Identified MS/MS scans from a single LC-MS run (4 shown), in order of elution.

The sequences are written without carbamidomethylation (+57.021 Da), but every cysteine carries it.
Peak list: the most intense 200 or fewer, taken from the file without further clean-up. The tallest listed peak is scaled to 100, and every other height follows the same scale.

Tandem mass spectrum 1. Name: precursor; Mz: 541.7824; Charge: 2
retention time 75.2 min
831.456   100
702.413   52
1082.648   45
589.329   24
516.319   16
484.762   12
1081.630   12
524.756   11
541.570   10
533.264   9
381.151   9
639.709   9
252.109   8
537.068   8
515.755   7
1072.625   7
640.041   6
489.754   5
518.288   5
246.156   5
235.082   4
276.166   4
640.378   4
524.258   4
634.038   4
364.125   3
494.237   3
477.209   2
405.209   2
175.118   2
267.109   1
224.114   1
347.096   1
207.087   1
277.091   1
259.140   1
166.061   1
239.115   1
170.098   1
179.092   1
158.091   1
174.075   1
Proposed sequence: NHEIALETR, 99%
Formula: C45H75N15O16; Calculated monoisotopic mass: 1081.5516 Da; Backbone bonds with an ion: 8 of 8
Fragment assignments:
158.09 y1-NH3
175.12 y1
224.11 a2
235.08 b2-NH3
239.12 internal HE-CO
252.11 b2
259.14 y2-NH3
267.11 internal HE
276.17 y2
364.13 b3-NH3
381.15 b3
405.21 y3
477.21 b4-NH3
484.76 y8++
494.24 b4
518.29 y4
533.26 p-NH3++
589.33 y5
702.41 y6
831.46 y7

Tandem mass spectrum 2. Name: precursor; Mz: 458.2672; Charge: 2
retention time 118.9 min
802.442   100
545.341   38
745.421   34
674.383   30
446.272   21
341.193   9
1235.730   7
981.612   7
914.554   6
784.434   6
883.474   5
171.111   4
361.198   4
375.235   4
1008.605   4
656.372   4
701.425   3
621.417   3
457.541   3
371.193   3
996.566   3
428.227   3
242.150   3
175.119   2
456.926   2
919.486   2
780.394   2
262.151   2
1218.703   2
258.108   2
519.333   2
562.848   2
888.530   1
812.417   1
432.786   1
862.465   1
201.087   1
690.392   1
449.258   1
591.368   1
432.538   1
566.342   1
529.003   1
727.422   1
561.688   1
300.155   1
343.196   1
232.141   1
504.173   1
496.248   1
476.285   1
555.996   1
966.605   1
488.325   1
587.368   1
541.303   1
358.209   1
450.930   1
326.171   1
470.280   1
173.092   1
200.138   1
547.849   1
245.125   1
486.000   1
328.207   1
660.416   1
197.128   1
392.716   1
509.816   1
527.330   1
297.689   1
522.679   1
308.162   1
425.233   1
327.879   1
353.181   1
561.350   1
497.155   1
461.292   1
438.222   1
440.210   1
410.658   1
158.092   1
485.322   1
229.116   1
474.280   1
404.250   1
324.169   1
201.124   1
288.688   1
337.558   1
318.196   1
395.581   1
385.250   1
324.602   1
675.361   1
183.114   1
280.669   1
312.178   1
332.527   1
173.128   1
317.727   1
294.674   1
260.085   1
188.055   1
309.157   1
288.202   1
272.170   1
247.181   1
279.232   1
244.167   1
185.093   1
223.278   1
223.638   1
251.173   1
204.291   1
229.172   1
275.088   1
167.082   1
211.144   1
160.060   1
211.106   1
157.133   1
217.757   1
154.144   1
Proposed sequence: LGAEVALSR, 99%
Formula: C39H70N12O13; Calculated monoisotopic mass: 914.5185 Da; Backbone bonds with an ion: 8 of 8
Fragment assignments:
158.09 y1-NH3
171.11 b2
173.09 internal AE-CO
173.13 internal LS-CO
175.12 y1
183.11 internal LS-H2O
201.09 internal AE
201.12 internal LS
211.11 internal EV-H2O
223.64 y4++
229.12 internal EV
242.15 b3
245.13 y2-NH3
258.11 internal GAE
262.15 y2
300.16 internal AEV
343.20 a4
353.18 b4-H2O
358.21 y3-NH3
371.19 b4
375.24 y3
392.72 y8-H2O++
446.27 y4
449.26 p-H2O++
527.33 y5-H2O
541.30 b6
545.34 y5
656.37 y6-H2O
674.38 y6
745.42 y7
784.43 y8-H2O
802.44 y8

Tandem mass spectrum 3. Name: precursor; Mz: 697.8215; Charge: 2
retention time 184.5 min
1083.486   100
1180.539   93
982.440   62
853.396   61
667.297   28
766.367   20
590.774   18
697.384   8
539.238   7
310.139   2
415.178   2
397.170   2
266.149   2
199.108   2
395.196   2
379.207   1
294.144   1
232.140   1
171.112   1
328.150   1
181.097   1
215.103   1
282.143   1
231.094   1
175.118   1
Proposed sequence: [Acetyl]-ATPTESVQCFGR, 99%
Formula: C58H91N17O21S; Calculated monoisotopic mass: 1393.6296 Da; Backbone bonds with an ion: 10 of 11
Fragment assignments:
171.11 internal TP-CO
175.12 y1
181.10 internal TP-H2O
199.11 internal TP
215.10 b2
232.14 y2
294.14 b3-H2O
310.14 internal PTE-H2O
328.15 internal PTE
379.21 y3
395.20 b4-H2O
415.18 internal PTES
539.24 y4
590.77 y10++
667.30 y5
766.37 y6
853.40 y7
982.44 y8
1083.49 y9
1180.54 y10

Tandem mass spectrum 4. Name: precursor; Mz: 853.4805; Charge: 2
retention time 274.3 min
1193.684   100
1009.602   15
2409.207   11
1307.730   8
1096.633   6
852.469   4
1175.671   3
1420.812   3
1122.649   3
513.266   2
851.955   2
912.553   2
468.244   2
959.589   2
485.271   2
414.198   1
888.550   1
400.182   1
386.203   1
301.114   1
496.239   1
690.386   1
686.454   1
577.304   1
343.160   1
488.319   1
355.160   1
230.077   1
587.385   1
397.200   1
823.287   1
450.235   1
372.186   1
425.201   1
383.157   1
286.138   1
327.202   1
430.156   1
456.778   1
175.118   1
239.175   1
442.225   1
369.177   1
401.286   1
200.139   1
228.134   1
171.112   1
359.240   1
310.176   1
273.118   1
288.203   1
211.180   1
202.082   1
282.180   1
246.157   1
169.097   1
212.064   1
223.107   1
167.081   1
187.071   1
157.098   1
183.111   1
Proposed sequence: VADNLPSPPEVVSLLR, 90%
Formula: C76H128N20O24; Calculated monoisotopic mass: 1704.9410 Da; Backbone bonds with an ion: 13 of 15
Fragment assignments:
171.11 b2
175.12 y1
187.07 internal AD
200.14 internal NL-CO
202.08 internal DN-CO
228.13 internal NL
230.08 internal DN
286.14 b3
288.20 y2
301.11 internal ADN
343.16 internal DNL
372.19 a4
383.16 b4-NH3
400.18 b4
401.29 y3
414.20 internal ADNL
456.78 y8++
485.27 a5
488.32 y4
496.24 b5-NH3
513.27 b5
587.39 y5
686.45 y6
912.55 y8
1009.60 y9
1096.63 y10
1175.67 y11-H2O
1193.68 y11
1420.81 y13

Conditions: In terms of species, the sample is from Physcomitrium patens. Protease for the digest: trypsin. The mass spectrometer was LTQ Orbitrap Velos.